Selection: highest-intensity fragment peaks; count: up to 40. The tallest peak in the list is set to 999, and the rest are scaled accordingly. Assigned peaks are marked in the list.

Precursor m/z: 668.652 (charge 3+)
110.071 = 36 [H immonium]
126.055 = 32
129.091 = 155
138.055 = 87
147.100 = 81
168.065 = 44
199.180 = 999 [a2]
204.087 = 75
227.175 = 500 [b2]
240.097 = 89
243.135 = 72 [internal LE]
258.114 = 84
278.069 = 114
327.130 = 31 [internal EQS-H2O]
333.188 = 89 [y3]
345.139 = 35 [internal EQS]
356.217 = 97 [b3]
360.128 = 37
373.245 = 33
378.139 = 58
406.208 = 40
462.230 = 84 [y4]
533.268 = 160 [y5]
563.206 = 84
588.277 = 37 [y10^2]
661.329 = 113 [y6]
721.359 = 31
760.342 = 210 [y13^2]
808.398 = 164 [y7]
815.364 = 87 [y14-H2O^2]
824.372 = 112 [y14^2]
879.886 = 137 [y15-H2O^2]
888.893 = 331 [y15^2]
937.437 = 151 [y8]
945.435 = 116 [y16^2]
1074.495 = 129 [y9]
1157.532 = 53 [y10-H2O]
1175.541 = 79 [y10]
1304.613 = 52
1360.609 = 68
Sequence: LLEQSQETHEFQAETGR via the M+1 peak
Assignment confidence: 90%
Competing matches: none close
Intensity explained: 77%; Cleavages seen: 12 of 16; Residues the ladder does not order: S5-E7, T15-R17

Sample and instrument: Source organism: Paramecium triaurelia. Experimental condition: strain: 51; material: whole cells; time: about 1.5 h before onset of autogamy; extract: anti-FLAG immunoprecipitation. The peptides come from proteins digested with trypsin. The mass spectrometer was LTQ Orbitrap Elite.